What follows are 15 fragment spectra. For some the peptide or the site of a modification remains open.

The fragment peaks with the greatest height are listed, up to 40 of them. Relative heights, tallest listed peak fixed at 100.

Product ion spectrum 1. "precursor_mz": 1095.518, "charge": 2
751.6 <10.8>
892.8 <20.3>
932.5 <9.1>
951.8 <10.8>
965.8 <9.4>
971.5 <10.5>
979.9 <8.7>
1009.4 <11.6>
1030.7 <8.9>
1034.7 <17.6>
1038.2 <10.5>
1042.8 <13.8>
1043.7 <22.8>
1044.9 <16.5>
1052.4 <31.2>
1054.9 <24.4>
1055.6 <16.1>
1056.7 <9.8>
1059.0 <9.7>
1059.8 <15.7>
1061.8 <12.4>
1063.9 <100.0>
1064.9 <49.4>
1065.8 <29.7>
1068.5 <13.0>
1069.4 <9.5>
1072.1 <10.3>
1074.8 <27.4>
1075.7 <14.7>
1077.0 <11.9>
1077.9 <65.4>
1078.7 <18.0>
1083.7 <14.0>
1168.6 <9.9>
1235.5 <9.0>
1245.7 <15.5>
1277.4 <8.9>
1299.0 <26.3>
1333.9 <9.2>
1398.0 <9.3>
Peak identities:
m/z 751.6: y7
m/z 951.8: y9 +TV
m/z 1299.0: y12 +TVM(ox)
m/z 1398.0: y13 +V
m/z 892.8: b9
m/z 1074.8: b11-H2O
m/z 1075.7: b11-H2O iso1
Top candidate: DLVAAGHEVTVM(ox)TVGEESSDK (prob. 90%)

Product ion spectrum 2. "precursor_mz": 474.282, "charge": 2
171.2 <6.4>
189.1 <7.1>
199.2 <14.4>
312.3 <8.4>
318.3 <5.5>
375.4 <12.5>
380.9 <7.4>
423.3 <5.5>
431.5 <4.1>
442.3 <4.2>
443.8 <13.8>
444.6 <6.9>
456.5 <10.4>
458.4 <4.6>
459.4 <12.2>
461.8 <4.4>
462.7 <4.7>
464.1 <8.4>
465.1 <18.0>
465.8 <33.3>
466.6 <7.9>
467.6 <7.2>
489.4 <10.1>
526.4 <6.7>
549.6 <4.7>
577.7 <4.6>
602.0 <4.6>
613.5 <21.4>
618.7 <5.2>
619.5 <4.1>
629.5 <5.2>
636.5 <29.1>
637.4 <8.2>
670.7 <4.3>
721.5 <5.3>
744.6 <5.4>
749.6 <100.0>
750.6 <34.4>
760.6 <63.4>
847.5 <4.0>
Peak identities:
m/z 489.4: y5
m/z 636.5: y6 +F
m/z 749.6: y7 +I
m/z 375.4: y7++
m/z 199.2: b2 +VV
m/z 312.3: b3 +I
m/z 459.4: b4 +F
m/z 744.6: b7 +GDL
m/z 613.5: b6-H2O
m/z 171.2: a2
m/z 637.4: y6 iso1
m/z 750.6: y7 iso1
Top candidate: VVIFGDLGK (prob. 98%)

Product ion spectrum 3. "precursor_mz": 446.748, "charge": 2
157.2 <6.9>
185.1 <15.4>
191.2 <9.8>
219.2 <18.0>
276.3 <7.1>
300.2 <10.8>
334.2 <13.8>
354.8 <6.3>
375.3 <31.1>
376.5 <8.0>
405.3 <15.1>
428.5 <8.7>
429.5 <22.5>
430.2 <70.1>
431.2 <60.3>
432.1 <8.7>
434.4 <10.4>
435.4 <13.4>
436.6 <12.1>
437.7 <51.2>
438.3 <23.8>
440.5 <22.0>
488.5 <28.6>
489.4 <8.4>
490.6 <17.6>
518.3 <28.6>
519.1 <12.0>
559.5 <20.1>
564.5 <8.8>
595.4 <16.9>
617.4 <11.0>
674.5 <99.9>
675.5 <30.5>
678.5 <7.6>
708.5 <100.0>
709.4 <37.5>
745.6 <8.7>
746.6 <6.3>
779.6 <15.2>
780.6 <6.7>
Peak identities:
m/z 276.3: y2 +TR
m/z 375.3: y3 +V
m/z 488.5: y4 +L
m/z 559.5: y5 +A
m/z 674.5: y6 +D
m/z 745.6: y7 +A
m/z 219.2: b2 +FA
m/z 334.2: b3 +D
m/z 405.3: b4 +A
m/z 518.3: b5 +L
m/z 617.4: b6 +V
m/z 157.2: y1-H2O
m/z 191.2: a2
m/z 437.7: p-H2O++
m/z 376.5: y3 iso1
m/z 489.4: y4 iso1
m/z 675.5: y6 iso1
Top candidate: FADALVTR (prob. 99%)

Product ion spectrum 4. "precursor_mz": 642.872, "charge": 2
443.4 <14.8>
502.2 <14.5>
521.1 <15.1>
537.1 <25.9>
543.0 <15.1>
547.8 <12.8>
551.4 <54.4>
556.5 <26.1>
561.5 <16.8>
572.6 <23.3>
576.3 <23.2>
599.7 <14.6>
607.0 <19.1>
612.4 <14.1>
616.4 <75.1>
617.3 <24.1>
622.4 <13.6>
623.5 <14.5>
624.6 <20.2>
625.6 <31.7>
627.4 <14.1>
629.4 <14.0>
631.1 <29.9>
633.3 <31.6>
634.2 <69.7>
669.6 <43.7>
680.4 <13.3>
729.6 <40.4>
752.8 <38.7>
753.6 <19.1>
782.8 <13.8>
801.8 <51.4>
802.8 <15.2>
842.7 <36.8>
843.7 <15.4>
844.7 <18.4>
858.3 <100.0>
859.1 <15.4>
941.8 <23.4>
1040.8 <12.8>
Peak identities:
m/z 616.4: y6
m/z 729.6: y7 +L
m/z 842.7: y8 +I
m/z 941.8: y9 +V
m/z 1040.8: y10 +V
m/z 521.1: y10++
m/z 443.4: b4
m/z 556.5: b5 +I
m/z 669.6: b6 +L
m/z 634.2: p-H2O++
m/z 617.3: y6 iso1
m/z 843.7: y8 iso1
Top candidate: MIVVILPSAGER (prob. 90%)

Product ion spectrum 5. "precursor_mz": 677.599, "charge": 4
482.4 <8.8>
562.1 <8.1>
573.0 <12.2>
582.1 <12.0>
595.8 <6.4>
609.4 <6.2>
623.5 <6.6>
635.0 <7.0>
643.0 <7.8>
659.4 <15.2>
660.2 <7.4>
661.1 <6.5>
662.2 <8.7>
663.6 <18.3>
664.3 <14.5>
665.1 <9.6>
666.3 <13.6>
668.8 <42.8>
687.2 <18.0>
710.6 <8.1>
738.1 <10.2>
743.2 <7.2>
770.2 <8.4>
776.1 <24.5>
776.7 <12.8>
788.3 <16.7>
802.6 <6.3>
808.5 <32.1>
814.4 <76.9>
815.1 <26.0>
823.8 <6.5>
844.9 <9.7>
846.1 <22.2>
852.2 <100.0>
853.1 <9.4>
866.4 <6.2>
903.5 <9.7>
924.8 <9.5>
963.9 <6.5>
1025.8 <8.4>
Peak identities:
m/z 482.4: y4
m/z 710.6: y6 +ID
m/z 823.8: y7 +I
m/z 924.8: y8 +T
m/z 1025.8: y9 +T
m/z 582.1: y10++ +H
m/z 687.2: y12++ +PL
m/z 788.3: y14++ +SD
m/z 844.9: y15++ +L
m/z 609.4: y16+++ +H
m/z 963.9: y17++ +T
m/z 643.0: y17+++
m/z 738.1: y19+++ +WV
m/z 776.1: y20+++ +N
m/z 814.4: y21+++ +D
m/z 852.2: y22+++ +L
m/z 668.8: b12++
m/z 562.1: b15+++ +PLH
m/z 776.7: b21+++
m/z 866.4: b8-NH3
Top candidate: GPLDNWVTHLSDPLHTTIIDTFSK (prob. 99%)

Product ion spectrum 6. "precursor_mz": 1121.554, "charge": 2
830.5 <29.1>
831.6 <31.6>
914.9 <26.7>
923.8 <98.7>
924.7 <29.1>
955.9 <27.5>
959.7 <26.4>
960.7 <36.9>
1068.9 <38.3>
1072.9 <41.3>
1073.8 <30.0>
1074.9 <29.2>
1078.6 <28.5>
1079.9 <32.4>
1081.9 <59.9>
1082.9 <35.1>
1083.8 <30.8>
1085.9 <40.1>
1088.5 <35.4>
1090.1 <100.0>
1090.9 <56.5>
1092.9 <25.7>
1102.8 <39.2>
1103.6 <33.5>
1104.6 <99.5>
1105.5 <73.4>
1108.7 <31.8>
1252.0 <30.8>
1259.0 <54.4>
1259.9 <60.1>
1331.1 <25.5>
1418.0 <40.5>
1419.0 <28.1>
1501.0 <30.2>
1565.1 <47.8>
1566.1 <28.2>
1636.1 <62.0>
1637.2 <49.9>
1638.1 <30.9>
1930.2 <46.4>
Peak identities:
m/z 830.5: y9
m/z 959.7: y10 +E
Top candidate: LGINPIAM(ox)SAGELESGNAGEPAK (prob. 60%)

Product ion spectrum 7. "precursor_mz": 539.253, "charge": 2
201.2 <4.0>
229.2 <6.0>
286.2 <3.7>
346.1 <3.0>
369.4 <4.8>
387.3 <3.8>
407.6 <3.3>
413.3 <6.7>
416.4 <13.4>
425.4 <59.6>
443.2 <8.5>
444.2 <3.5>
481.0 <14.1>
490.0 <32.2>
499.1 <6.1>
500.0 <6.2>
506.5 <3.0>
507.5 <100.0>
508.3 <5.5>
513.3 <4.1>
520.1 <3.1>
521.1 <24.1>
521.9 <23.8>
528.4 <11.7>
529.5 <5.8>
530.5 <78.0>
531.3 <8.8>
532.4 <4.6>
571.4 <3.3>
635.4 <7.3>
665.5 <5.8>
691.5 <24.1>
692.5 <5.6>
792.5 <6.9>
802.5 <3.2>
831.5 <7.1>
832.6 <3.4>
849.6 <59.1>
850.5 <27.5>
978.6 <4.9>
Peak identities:
m/z 413.3: y3 +HTR
m/z 528.4: y4 +D
m/z 691.5: y5 +Y
m/z 792.5: y6 +T
m/z 849.6: y7 +G
m/z 425.4: y7++
m/z 978.6: y8 +E
m/z 490.0: y8++
m/z 229.2: b2 +VE
m/z 286.2: b3 +G
m/z 387.3: b4 +T
m/z 665.5: b6 +YD
m/z 802.5: b7 +H
m/z 831.5: y7-H2O
m/z 416.4: y7-H2O++
m/z 481.0: y8-H2O++
m/z 369.4: b4-H2O
m/z 201.2: a2
m/z 530.5: p-H2O++
m/z 692.5: y5 iso1
m/z 850.5: y7 iso1
Top candidate: VEGTYDHTR (prob. 99%)

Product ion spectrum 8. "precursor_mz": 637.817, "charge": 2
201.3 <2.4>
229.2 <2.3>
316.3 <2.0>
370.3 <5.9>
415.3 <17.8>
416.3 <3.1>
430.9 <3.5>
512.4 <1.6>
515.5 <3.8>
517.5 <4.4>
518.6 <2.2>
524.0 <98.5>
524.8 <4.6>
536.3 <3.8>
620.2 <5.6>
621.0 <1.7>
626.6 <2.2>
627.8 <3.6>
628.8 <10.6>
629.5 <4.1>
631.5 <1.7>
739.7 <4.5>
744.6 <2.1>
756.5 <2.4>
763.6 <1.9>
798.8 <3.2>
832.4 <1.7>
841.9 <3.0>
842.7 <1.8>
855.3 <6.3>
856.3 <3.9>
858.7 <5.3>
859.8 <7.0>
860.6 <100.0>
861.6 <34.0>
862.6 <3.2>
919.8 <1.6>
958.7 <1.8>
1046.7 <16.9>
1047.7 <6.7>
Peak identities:
m/z 860.6: y8
m/z 430.9: y8++
m/z 1046.7: y9 +W
m/z 524.0: y9++
m/z 229.2: b2 +DI
m/z 415.3: b3 +W
m/z 512.4: b4 +P
m/z 628.8: p-H2O++
m/z 416.3: b3 iso1
m/z 861.6: y8 iso1
m/z 1047.7: y9 iso1
Top candidate: DIWPTSEEVAK (prob. 90%)

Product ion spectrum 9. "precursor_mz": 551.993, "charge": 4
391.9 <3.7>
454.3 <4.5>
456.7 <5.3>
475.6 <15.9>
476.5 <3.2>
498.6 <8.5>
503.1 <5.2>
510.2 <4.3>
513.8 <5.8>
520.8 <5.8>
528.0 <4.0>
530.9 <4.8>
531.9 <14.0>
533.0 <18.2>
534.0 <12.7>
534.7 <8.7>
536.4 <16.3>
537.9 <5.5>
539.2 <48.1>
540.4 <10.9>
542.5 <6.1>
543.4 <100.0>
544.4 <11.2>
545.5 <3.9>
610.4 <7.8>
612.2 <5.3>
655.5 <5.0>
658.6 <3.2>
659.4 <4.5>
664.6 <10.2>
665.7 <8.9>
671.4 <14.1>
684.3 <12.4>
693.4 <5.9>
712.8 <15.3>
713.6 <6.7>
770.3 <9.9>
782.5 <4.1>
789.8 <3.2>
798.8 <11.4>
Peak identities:
m/z 655.5: y12++
m/z 684.3: y13++ +G
m/z 712.8: y14++ +G
m/z 475.6: y14+++
m/z 770.3: y15++ +D
m/z 798.8: y16++ +G
m/z 539.2: b6
Top candidate: GHGDDGAGDGGSM(ox)AHVQLHTGGR (prob. 99%)

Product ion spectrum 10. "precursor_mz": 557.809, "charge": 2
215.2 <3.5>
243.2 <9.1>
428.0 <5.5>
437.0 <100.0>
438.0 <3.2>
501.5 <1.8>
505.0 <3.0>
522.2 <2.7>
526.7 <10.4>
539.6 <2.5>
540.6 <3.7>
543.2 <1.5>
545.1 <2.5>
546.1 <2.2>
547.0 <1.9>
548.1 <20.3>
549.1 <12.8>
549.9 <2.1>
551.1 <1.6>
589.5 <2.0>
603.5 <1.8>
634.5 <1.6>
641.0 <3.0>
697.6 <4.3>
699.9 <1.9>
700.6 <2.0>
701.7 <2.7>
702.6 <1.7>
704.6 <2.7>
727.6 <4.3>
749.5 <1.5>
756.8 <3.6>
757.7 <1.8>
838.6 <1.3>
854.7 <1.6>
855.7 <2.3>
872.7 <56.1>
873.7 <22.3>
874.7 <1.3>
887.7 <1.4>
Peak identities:
m/z 704.6: y6
m/z 872.7: y8 +PA
m/z 437.0: y8++
m/z 243.2: b2 +IE
m/z 855.7: y8-NH3
m/z 215.2: a2
m/z 873.7: y8 iso1
Top candidate: IEPATSIVER (prob. 85%)

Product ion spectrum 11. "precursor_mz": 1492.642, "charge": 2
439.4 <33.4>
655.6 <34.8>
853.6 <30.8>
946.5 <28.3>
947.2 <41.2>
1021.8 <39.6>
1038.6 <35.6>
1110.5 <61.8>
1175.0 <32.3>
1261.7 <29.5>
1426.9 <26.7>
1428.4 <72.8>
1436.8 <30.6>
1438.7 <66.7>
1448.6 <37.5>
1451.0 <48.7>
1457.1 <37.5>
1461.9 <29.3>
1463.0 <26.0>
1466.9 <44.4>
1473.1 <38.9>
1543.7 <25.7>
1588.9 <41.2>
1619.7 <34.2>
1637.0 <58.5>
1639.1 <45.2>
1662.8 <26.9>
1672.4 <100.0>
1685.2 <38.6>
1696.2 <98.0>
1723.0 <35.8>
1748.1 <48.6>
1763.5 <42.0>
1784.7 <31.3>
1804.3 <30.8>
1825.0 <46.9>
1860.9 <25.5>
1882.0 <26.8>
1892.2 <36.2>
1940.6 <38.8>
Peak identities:
m/z 439.4: y3 +YEK
m/z 853.6: y7
m/z 1110.5: y9 +EQ
m/z 1466.9: y12 +NNQ
m/z 1639.1: y14 +GD
m/z 1696.2: y15 +G
m/z 1825.0: y16 +E
m/z 655.6: b6-H2O
m/z 1261.7: a11
Top candidate: LSLEDDNEEDEGGDNNQEQLTTVYEK (prob. 90%)

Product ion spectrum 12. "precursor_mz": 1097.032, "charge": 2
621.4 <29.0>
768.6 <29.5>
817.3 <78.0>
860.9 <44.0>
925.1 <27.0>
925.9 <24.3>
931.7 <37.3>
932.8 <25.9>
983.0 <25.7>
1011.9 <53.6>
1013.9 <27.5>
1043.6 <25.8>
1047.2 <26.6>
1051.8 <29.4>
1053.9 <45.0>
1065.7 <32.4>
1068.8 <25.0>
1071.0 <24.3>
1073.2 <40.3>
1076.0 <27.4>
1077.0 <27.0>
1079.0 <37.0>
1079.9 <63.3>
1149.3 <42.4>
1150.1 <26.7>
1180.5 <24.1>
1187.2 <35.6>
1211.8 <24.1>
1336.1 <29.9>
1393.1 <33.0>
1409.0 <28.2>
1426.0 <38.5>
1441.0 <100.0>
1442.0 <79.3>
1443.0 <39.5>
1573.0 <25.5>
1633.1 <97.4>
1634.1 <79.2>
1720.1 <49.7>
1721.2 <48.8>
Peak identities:
m/z 621.4: y5
m/z 931.7: y7 +YF
m/z 1633.1: y14
m/z 817.3: y14++
m/z 1720.1: y15 +S
m/z 860.9: y15++
m/z 1426.0: b13
m/z 1573.0: b14 +F
m/z 1409.0: b13-NH3
m/z 768.6: y6 or b8-H2O
m/z 932.8: y7 iso1
m/z 1634.1: y14 iso1
m/z 1721.2: y15 iso1
Top candidate: FNIVSPGADM(ox)TIYFPFTEK (prob. 90%)

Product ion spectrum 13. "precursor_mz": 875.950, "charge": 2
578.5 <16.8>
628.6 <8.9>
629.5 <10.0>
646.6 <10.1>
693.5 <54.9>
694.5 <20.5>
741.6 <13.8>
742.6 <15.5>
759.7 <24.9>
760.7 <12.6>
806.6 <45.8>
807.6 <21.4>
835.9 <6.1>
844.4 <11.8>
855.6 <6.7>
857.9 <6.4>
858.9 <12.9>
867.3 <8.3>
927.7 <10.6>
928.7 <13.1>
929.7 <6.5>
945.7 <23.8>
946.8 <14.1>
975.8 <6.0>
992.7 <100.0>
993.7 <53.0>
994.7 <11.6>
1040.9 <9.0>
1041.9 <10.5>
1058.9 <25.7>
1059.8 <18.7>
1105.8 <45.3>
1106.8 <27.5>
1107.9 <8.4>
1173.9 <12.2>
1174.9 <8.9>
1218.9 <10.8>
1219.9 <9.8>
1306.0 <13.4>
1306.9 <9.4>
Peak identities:
m/z 578.5: y4
m/z 693.5: y5 +D
m/z 806.6: y6 +I
m/z 992.7: y7 +W
m/z 1105.8: y8 +L
m/z 1218.9: y9 +L
m/z 1306.0: y10 +S
m/z 646.6: b6
m/z 759.7: b7 +L
m/z 945.7: b8 +W
m/z 1058.9: b9 +I
m/z 1173.9: b10 +D
m/z 975.8: y7-NH3
m/z 628.6: b6-H2O
m/z 629.5: b6-NH3
m/z 741.6: b7-H2O
m/z 742.6: b7-NH3
m/z 927.7: b8-H2O
m/z 928.7: b8-NH3
m/z 1040.9: b9-H2O
m/z 1041.9: b9-NH3
m/z 867.3: p-H2O++
m/z 694.5: y5 iso1
m/z 760.7: b7 iso1
m/z 807.6: y6 iso1
m/z 929.7: b8-NH3 iso1
m/z 946.8: b8 iso1
m/z 993.7: y7 iso1
m/z 1059.8: b9 iso1
m/z 1106.8: y8 iso1
m/z 1174.9: b10 iso1
m/z 1219.9: y9 iso1
m/z 1306.9: y10 iso1
Top candidate: LGQFSLLWIDQM(ox)QR (prob. 99%)

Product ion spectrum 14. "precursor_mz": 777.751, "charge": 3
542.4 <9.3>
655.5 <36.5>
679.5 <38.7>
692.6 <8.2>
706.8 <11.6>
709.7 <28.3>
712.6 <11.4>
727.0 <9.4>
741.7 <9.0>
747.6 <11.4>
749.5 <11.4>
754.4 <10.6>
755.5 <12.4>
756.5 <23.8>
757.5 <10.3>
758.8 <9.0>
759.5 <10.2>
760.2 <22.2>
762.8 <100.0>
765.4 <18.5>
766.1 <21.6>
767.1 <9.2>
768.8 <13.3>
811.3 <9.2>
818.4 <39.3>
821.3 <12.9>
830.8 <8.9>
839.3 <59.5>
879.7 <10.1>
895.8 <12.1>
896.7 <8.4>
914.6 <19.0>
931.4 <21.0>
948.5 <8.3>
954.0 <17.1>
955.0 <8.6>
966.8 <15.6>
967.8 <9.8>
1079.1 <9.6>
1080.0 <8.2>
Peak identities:
m/z 679.5: y5
m/z 879.7: y7 +TV
m/z 709.7: y12++
m/z 839.3: y15++ +GAM
m/z 895.8: y16++ +L
m/z 931.4: y17++ +A
m/z 542.4: b7
m/z 655.5: b8 +L
m/z 914.6: b11 +GAM
m/z 727.0: b16++
m/z 1079.1: b22++
m/z 818.4: b18-H2O++
m/z 755.5: a10
m/z 966.8: y18++ or y8
Top candidate: GGVDAAALGAMPLLQSTVYEVLR (prob. 90%)

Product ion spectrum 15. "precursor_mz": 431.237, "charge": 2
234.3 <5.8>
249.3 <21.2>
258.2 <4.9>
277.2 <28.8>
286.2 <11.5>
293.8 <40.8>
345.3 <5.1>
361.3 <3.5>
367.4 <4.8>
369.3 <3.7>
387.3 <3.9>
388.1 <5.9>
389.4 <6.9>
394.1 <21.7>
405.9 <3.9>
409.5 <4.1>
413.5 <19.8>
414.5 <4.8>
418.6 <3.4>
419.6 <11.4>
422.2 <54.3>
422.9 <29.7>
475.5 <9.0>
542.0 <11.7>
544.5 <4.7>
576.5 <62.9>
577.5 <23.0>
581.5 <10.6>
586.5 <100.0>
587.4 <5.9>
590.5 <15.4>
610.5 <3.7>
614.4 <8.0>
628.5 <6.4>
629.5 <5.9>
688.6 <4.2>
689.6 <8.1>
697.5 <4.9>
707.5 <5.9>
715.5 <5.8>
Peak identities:
m/z 234.3: y2 +SK
m/z 475.5: y4 +QL
m/z 576.5: y5 +T
m/z 689.6: y6 +L
m/z 345.3: y6++
m/z 286.2: b3 +DGL
m/z 387.3: b4 +T
m/z 628.5: b6 +QL
m/z 715.5: b7 +S
m/z 369.3: b4-H2O
m/z 610.5: b6-H2O
m/z 697.5: b7-H2O
m/z 258.2: a3
m/z 422.2: p-H2O++
m/z 577.5: y5 iso1
Top candidate: DGLTQLSK (prob. 99%)

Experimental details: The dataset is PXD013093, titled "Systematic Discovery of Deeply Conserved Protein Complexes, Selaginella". The analysed material came from Selaginella moellendorffii. Cleaved with trypsin. Instrument: Orbitrap Fusion Lumos. Low-resolution MS/MS; allow 0.5 m/z on fragment masses.